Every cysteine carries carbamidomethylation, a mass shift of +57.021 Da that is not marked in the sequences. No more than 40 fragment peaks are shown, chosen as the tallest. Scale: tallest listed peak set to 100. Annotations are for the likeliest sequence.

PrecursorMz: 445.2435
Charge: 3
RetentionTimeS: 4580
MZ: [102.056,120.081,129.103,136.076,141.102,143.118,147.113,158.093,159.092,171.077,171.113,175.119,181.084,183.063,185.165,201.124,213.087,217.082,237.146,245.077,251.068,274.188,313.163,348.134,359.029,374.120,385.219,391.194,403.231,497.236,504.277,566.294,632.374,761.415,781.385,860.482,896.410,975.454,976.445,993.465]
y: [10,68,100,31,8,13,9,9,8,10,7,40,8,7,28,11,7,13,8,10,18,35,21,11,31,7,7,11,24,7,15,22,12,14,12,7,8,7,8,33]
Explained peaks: {"175.119": "y1", "274.188": "y2", "993.465": "y8", "136.076": "imm Y", "185.165": "a2", "403.231": "y3", "566.294": "y4", "781.385": "y6", "391.194": "y6++", "102.056": "imm E", "158.093": "y1-NH3", "896.410": "y7", "976.445": "y8-NH3", "497.236": "y8++", "975.454": "y8-H2O", "385.219": "y3-H2O"}
Rank 1: IVKPDNTYEVR (very strong)
Modifications: none; Cleavages seen: 7 of 10; Precursor neutral mass: 1332.709 Da; Stretches of unproven order: I1-K3, N6-T7

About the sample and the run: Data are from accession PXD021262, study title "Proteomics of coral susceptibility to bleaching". Experimental condition: organism: Montipora capitata; material: coral tissue and skeletal matrix. Protease used: trypsin. The mass spectrometer used was Q Exactive, with HCD as the fragmentation method.